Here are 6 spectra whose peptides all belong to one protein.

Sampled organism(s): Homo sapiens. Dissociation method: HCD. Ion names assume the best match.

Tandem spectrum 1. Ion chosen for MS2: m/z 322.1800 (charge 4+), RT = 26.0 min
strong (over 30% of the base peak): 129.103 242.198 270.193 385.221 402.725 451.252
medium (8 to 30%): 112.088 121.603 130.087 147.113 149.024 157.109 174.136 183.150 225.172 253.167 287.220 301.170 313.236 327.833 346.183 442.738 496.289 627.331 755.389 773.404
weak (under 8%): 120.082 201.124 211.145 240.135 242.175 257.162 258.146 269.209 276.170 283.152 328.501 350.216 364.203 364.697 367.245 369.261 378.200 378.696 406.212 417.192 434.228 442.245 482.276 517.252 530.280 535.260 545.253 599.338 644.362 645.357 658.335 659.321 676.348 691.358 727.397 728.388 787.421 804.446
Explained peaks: y1 +K = 147.113, y3 +MQ = 406.212, y4 +E = 535.260, y5 +R = 691.358, y5^2+ = 346.183, y6 +L = 804.446, y6^2+ = 402.725, y7^2+ +P = 451.252, y7^3+ = 301.170, b2 +RL = 270.193, b3 +D = 385.221, b4 +P = 482.276, y1-H2O = 129.103, y1-NH3 = 130.087, y2-H2O = 257.162, y2-NH3 = 258.146, y6-NH3 = 787.421, y7-H2O^2+ = 442.245, y7-NH3^2+ = 442.738, b2-NH3 = 253.167, a2 = 242.198, PL-CO internal = 183.150, PL internal = 211.145, PLR internal = 367.245, REM internal = 417.192, PLRE internal = 496.289, LREM internal = 530.280, REMQ internal = 545.253, PLREM internal = 627.331, PLREMQ internal = 755.389, Imm-R-NH3 = 112.088
Proposed peptide: RLDPLREMQK - high

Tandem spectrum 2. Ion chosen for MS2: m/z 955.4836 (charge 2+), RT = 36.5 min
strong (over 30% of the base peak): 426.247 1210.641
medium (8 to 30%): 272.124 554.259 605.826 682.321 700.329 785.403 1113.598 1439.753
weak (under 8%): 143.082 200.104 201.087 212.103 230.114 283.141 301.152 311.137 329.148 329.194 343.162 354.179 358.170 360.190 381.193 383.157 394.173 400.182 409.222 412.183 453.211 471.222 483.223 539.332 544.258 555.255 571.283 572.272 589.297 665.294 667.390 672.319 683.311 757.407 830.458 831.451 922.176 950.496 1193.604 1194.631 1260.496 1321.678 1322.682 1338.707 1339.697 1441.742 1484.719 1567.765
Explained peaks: y3 +PGR = 329.194, y4 +P = 426.247, y5 +L = 539.332, y6 +Q = 667.390, y7 +Y = 830.458, y9 +PW = 1113.598, y10 +P = 1210.641, y10^2+ = 605.826, y11 +Q = 1338.707, y12 +T = 1439.753, b2 +AA = 143.082, b3 +E = 272.124, b4 +A = 343.162, b5 +Q = 471.222, b6 +T = 572.272, b7 +Q = 700.329, b13 = 1484.719, y4-NH3 = 409.222, y10-NH3 = 1193.604, y11-NH3 = 1321.678, b5-H2O = 453.211, b6-H2O = 554.259, b7-H2O = 682.321, b7-NH3 = 683.311, AQ internal = 200.104, AE internal = 201.087, QT-H2O internal = 212.103, QT internal = 230.114, AQT-H2O internal = 283.141, AQT internal = 301.152, EAQ-H2O internal = 311.137, EAQ internal = 329.148, PPW internal = 381.193, AEAQ internal = 400.182, PPWY internal = 544.258, PPWYQ internal = 672.319, PPWYQL internal = 785.403, y11-NH3 isotope = 1322.682
Proposed peptide: AAEAQTQPPWYQLPPGR - very high

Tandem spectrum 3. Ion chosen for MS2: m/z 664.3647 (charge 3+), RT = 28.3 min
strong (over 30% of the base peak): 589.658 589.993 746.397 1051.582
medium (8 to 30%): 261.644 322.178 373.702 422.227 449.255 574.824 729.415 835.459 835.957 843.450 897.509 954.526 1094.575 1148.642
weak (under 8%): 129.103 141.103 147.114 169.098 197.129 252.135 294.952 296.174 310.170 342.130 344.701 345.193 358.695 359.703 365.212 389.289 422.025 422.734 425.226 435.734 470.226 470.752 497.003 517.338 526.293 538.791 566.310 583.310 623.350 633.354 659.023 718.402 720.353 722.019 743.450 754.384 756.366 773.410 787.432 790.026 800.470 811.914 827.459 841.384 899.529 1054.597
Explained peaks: y1 +K = 147.114, y4 +EKI = 517.338, y6 +PD = 729.415, y6^2+ = 365.212, y8 +PA = 897.509, y8^2+ = 449.255, y9 +G = 954.526, y10 +P = 1051.582, y10^2+ = 526.293, y11 +P = 1148.642, y11^2+ = 574.824, y12^2+ +P = 623.350, y17^2+ = 835.459, y18^3+ +P = 589.658, b3 +(-17.03)-QLP = 322.178, b7^2+ = 345.193, b8 +G = 746.397, b8^2+ = 373.702, b9 +P = 843.450, b9^2+ = 422.227, b10^2+ +P = 470.752, b12 +PG = 1094.575, y1-H2O = 129.103, y11-NH3^2+ = 566.310, b12-H2O^2+ = 538.791, a2 = 197.129, a8 = 718.402, PA-CO internal = 141.103, PA internal = 169.098, PPG internal = 252.135, PDE internal = 342.130, PGRGG internal = 425.226, PDEK internal = 470.226, PDEKI internal = 583.310, y18^3+ isotope = 589.993, y17^2+ isotope = 835.957
Proposed peptide: (-17.03)-QLPPGRGGPPPGPAPDEKIK - very high

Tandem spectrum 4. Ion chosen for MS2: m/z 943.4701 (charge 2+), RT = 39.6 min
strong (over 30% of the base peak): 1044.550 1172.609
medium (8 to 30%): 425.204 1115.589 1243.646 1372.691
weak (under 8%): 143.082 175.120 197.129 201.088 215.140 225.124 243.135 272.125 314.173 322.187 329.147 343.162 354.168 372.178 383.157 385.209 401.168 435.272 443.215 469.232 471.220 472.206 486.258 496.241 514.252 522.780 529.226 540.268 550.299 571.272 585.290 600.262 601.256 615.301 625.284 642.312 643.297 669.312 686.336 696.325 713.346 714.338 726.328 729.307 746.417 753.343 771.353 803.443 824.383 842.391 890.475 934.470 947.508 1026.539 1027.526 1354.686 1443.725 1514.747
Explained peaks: y1 +R = 175.120, y2 +F = 322.187, y3 +L = 435.272, y4 +D = 550.299, y6 +PV = 746.417, y7 +G = 803.443, y8 +S = 890.475, y10 +PG = 1044.550, y10^2+ = 522.780, y11 +A = 1115.589, y12 +G = 1172.609, y13 +A = 1243.646, y14 +E = 1372.691, y15 +A = 1443.725, b2 +EL = 243.135, b3 +E = 372.178, b4 +A = 443.215, b5 +A = 514.252, b6 +E = 643.297, b7 +A = 714.338, b8 +G = 771.353, b9 +A = 842.391, y10-H2O = 1026.539, y10-NH3 = 1027.526, y14-H2O = 1354.686, b2-H2O = 225.124, b3-H2O = 354.168, b4-H2O = 425.204, b5-H2O = 496.241, b6-H2O = 625.284, b7-H2O = 696.325, b8-H2O = 753.343, b9-H2O = 824.383, a2 = 215.140, a5 = 486.258, a6 = 615.301, a7 = 686.336, precursor-H2O^2+ = 934.470, AA internal = 143.082, PV internal = 197.129, EA internal = 201.088, EAA internal = 272.125, LEA internal = 314.173, AEAG internal = 329.147, AAEA internal = 343.162, LEAA internal = 385.209, EAAE internal = 401.168
Proposed peptide: ELEAAEAGAPGSGPVDLFR - very high

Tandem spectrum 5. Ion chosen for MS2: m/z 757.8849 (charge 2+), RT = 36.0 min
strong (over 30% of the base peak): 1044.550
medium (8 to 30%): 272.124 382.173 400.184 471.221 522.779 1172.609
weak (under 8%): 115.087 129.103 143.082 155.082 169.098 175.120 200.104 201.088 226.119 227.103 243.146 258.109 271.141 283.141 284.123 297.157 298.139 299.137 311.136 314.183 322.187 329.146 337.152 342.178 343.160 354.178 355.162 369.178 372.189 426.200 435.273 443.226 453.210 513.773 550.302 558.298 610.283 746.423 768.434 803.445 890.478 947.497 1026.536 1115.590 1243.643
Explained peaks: y1 +R = 175.120, y2 +F = 322.187, y3 +L = 435.273, y4 +D = 550.302, y6 +PV = 746.423, y7 +G = 803.445, y8 +S = 890.478, y9 +G = 947.497, y10 +P = 1044.550, y10^2+ = 522.779, y11 +A = 1115.590, y11^2+ = 558.298, y12 +G = 1172.609, y13 +A = 1243.643, b2 +AA = 143.082, b3 +E = 272.124, b4 +A = 343.160, b5 +G = 400.184, b6 +A = 471.221, y10-H2O = 1026.536, y10-H2O^2+ = 513.773, b5-H2O = 382.173, b6-H2O = 453.210, a2 = 115.087, a5 = 372.189, a6 = 443.226, PG internal = 155.082, AP internal = 169.098, AGA internal = 200.104, AE internal = 201.088, GAP internal = 226.119, EAG internal = 258.109, GAPG internal = 283.141, AGAP internal = 297.157, PGSG internal = 299.137, AEAG internal = 329.146, GPVD internal = 369.178
Proposed peptide: AAEAGAPGSGPVDLFR - very high

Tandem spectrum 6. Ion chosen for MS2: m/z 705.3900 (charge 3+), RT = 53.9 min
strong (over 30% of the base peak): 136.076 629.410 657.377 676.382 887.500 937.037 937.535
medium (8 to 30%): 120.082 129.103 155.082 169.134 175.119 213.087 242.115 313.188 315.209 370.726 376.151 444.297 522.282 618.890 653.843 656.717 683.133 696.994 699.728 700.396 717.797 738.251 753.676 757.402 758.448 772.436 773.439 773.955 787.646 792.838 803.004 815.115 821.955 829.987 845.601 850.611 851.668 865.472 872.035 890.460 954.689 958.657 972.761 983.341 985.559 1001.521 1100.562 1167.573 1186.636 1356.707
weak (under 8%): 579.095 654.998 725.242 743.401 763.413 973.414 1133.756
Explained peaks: y1 +R = 175.119, y4 +GVI = 444.297, y6 +GK = 629.410, y6^2+ = 315.209, y7 +E = 758.448, y8 +E = 887.500, y13^2+ = 773.439, y14^2+ +L = 829.987, y16^2+ +VD = 937.037, y17^2+ +P = 985.559, y17^3+ = 657.377, y18^3+ +G = 676.382, b3 +SGP = 242.115, b9 = 1001.521, b12 +LLE = 1356.707, y7-H2O^2+ = 370.726, precursor-NH3^3+ = 699.728, Imm-F = 120.082, y16^2+ isotope = 937.535
Proposed peptide: SGPVDLFRELLEEGKGVIR - very high

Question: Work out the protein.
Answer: Leukocyte receptor cluster member 1 (LENG1, Q96BZ8).

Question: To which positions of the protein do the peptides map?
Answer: ELEAAEAGAPGSGPVDLFR (62-80), AAEAGAPGSGPVDLFR (65-80), SGPVDLFRELLEEGKGVIR (73-91), AAEAQTQPPWYQLPPGR (121-137), QLPPGRGGPPPGPAPDEKIK (132-151), RLDPLREMQK (153-162).

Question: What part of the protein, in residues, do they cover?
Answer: A total of 71 of 264 residues (27%).